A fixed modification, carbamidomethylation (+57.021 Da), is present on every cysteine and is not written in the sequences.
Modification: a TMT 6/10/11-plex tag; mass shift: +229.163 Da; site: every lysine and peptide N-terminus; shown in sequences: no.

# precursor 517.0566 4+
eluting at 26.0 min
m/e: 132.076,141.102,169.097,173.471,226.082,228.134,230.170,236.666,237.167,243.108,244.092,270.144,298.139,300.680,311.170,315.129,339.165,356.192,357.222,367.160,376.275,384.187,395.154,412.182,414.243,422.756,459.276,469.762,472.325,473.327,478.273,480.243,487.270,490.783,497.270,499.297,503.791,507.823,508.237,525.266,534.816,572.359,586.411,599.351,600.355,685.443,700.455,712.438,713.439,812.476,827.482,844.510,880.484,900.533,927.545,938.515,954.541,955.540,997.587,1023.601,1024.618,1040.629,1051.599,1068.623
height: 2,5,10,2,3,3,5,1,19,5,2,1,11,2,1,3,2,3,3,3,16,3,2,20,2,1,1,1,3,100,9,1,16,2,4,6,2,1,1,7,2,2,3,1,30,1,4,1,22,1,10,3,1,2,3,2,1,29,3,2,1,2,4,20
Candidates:
- QELLNQIPAENLPK	99%
Modified residues: only the fixed ones
Molecular formula: C87[13C]8H159N21[15N]2O27
Calculated monoisotopic mass: 2064.1985 Da
Error: -0.6 ppm
Matched intensity: 86%
Backbone bonds with an ion: 11 of 13
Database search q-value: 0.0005
Protein match: CRAL-TRIO domain-containing protein (CTHT_0016350, G0S286)
Order not fixed by the main ion series: Q1-E2, A9-E10
Fragment annotation: 141.10 = internal-PA-CO, 169.10 = internal-PA, 226.08 = internal-EN-H2O, 228.13 = internal-LN, 230.17 = tag ion, 237.17 = y2²⁺, 243.11 = internal-NQ, 244.09 = internal-EN, 298.14 = internal-PAE, 315.13 = internal-AEN, 356.19 = internal-LNQ, 376.28 = y1, 412.18 = internal-PAEN, 459.28 = a2, 473.33 = y2, 487.27 = b2, 490.78 = y7-NH3²⁺, 499.30 = y7²⁺, 525.27 = internal-PAENL, 572.36 = a3, 586.41 = y3, 600.36 = b3, 685.44 = a4, 700.46 = y4, 713.44 = b4, 812.48 = y5-NH3, 827.48 = b5, 900.53 = y6, 927.55 = a6, 938.52 = b6-NH3, 955.54 = b6, 997.59 = y7, 1040.63 = a7, 1051.60 = b7-NH3, 1068.62 = b7

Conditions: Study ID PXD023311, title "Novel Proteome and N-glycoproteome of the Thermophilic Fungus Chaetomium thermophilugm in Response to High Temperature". The sample derives from Thermochaetoides thermophila. Recorded for this sample: strain: CGMCC 3.17990; material: mycelium; medium: CCM medium; time: 3 days growth; temperature: 30, 50 and 55 °C mixed in one TMT set; fraction: 5. Protease: trypsin. Fragmentation: HCD; instrument: Q Exactive Plus.